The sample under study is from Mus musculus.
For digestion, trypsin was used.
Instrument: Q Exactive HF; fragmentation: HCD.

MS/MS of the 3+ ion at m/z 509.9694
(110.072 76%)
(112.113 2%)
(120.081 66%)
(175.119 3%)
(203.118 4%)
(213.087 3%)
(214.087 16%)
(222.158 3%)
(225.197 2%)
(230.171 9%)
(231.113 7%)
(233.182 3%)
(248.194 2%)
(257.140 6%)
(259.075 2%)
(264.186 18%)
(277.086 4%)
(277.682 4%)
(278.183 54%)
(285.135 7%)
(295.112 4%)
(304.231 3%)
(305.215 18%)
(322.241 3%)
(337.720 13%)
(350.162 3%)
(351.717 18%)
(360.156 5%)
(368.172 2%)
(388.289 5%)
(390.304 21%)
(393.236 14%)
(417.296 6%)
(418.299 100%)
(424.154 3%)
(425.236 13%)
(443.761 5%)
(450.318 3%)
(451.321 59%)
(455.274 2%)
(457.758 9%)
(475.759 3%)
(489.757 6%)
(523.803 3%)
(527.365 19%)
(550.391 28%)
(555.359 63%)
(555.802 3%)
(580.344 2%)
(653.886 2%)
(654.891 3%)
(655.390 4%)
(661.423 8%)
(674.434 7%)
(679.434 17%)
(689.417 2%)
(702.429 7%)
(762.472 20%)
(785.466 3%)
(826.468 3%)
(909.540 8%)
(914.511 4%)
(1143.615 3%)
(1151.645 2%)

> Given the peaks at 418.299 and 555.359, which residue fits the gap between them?
The gap is 137.060, which matches histidine (H), residue mass 137.059.

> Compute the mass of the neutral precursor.
Multiplying (m/z − 1.00728) by 3 gives a neutral mass of 1526.886 Da.

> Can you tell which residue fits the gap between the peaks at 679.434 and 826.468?
Difference 147.034, in line with methionine (M) with oxidation (residue mass 147.035).

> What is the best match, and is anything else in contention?
1. (tmtpro)-LHFM(ox)EVK(tmtpro)	99%

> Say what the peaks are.
mz,ion
110.072,imm. H
120.081,imm. F
257.140,internal-HF-CO
259.075,internal-M(ox)E-H2O
277.086,internal-M(ox)E
278.183,b2^2
285.135,internal-HF
295.112,internal-FM(ox)
305.215,cleaved tag
351.717,b3^2
390.304,a1
418.299,b1
424.154,internal-FM(ox)E
425.236,b4^2
451.321,y1
489.757,b5^2
523.803,y6-CH4SO^2
527.365,a2
550.391,y2
555.359,b2
555.802,y6^2
661.423,y3-H2O
674.434,a3
679.434,y3
702.429,b3
762.472,y4-CH4SO
785.466,b4-CH4SO
826.468,y4
909.540,y5-CH4SO
914.511,b5-CH4SO

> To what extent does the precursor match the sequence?
Calculation gives m/z 509.9665, hence an error of +5.7 ppm.

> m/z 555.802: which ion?
The peak at m/z 555.802 is the ion y6^2, which here means the last 6 residues (HFMEVK), charge 2+.